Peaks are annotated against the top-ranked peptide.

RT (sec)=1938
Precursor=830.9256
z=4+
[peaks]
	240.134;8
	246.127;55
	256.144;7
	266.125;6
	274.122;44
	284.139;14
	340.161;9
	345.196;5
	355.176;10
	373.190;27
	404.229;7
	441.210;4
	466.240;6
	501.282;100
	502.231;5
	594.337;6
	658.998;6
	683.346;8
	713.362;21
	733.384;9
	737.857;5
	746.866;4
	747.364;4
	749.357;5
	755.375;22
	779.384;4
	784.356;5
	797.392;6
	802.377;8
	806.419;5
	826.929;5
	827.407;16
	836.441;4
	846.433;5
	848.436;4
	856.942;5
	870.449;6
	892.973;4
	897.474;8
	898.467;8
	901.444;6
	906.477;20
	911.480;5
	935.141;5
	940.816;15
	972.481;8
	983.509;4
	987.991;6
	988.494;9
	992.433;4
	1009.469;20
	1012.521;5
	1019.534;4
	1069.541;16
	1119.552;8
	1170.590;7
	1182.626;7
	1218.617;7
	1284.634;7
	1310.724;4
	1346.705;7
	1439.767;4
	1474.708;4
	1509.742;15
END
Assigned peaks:
404.229  y3 +WAK
501.282  y4 +P
713.362  y6 +PD
827.407  y7 +N
1012.521  y9 +GK
1069.541  y10 +G
1170.590  y11 +T
1284.634  y12 +N
1509.742  y14 +PQ
755.375  y14^2+
987.991  y18^2+
658.998  y18^3+
983.509  y27^3+
274.122  b2 +C[Carbamidomethyl]L
373.190  b3 +V
502.231  b4 +E
802.377  b7 +KGD
901.444  b8 +V
972.481  b9 +A
1119.552  b10 +F
1218.617  b11 +V
1346.705  b12 +K
806.419  b14^2+ +HQ
856.942  b15^2+ +T
906.477  b16^2+ +V
940.816  b26^3+
746.866  y14-NH3^2+
846.433  y16-H2O^2+
355.176  b3-H2O
733.384  b13-H2O^2+
848.436  b15-NH3^2+
897.474  b16-H2O^2+
246.127  a2
345.196  a3
256.144  internal PW-CO
266.125  internal HQ
284.139  internal PW
340.161  internal PQN
441.210  internal PQNT
466.240  internal HQTV
747.364  y14-NH3^2+ M+1
988.494  y18^2+ M+1
Peptide: C[Carbamidomethyl]LVEKGDVAFVKHQTVPQNTGGKNPDPWAK - almost certain, 99%
Monoisotopic mass: 3319.6772 Da; Mass error: -1.2 ppm; Intensity explained: 81%; Source protein: Serotransferrin (TF, P02787); Protein's organism: Homo sapiens; Measured neutral mass: 3319.673 Da; Residues the ladder does not order: C1-L2, K5-D7, H13-Q14, P17-Q18, G22-K23, P25-D26, W28-K30

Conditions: The biological source of the sample is Homo sapiens. Recorded for this sample: strain: primary adipose-derived stem cells; medium: StemPro E8 serum- and albumin-free medium; time: 24 h preconditioning; method: nanoUPLC C18 reversed phase, Q Exactive Plus, positive mode, label-free. Digestion: trypsin. The technique used to fragment the peptides was HCD.